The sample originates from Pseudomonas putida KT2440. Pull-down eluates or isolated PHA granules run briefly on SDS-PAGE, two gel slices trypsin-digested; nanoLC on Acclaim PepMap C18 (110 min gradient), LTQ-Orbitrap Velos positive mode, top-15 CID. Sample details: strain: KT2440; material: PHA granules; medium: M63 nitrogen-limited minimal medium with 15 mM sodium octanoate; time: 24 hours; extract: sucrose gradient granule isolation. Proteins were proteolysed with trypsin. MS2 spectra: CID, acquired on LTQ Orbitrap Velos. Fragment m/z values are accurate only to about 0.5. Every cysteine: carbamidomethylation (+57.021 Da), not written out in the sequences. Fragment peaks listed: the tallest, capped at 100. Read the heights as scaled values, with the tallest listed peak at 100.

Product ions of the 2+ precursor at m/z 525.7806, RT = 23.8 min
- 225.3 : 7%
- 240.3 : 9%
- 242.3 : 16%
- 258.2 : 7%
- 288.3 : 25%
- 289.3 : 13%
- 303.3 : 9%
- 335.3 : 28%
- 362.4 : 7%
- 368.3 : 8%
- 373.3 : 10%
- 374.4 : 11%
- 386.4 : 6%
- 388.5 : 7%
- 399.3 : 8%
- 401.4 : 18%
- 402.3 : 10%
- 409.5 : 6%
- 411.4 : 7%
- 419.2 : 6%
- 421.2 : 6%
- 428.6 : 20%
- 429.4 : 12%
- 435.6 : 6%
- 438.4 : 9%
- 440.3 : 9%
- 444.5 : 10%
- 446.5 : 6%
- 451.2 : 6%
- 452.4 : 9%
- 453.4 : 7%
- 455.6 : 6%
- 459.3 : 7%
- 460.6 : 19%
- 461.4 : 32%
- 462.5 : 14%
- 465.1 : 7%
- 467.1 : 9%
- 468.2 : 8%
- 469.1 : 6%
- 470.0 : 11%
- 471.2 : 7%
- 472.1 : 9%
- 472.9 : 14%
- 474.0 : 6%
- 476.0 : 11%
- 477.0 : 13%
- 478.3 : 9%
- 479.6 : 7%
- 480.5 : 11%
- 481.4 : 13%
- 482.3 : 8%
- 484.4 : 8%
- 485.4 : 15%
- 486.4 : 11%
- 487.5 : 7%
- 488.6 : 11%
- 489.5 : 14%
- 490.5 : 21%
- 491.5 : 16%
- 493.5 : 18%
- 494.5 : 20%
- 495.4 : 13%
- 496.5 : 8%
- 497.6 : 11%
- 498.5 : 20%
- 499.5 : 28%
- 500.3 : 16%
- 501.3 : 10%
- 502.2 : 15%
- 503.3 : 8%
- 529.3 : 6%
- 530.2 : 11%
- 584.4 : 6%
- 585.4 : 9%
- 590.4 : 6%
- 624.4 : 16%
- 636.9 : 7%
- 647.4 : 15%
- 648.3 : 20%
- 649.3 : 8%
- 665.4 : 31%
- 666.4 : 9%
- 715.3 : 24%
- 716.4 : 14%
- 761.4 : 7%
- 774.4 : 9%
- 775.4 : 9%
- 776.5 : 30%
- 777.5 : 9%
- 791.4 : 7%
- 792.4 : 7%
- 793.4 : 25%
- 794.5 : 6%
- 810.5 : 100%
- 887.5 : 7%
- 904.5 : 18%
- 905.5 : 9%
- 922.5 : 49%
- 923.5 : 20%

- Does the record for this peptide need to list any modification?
  No, there is none to report.

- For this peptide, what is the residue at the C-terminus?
  Lysine (K).

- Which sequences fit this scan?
  KEQGFSNLK
Chance of being right: 99%
Next best: none found

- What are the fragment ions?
  258.2,b2
368.3,b3-H2O
374.4,y3
386.4,b3
461.4,y4
648.3,y6-NH3
649.3,y6-NH3 iso1
665.4,y6
666.4,y6 iso1
776.5,y7-NH3
777.5,y7-NH3 iso1
791.4,b7
793.4,y7
794.5,y7 iso1
887.5,b8-NH3
904.5,b8
922.5,y8
923.5,y8 iso1

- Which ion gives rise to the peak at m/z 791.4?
  m/z 791.4 = b7; the first 7 residues (KEQGFSN), charge 1+.

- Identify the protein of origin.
  Outer membrane protein OprG (oprG, Q88QI8), residues 151 to 159.

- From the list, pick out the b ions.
  b2, b3, b7 and b8.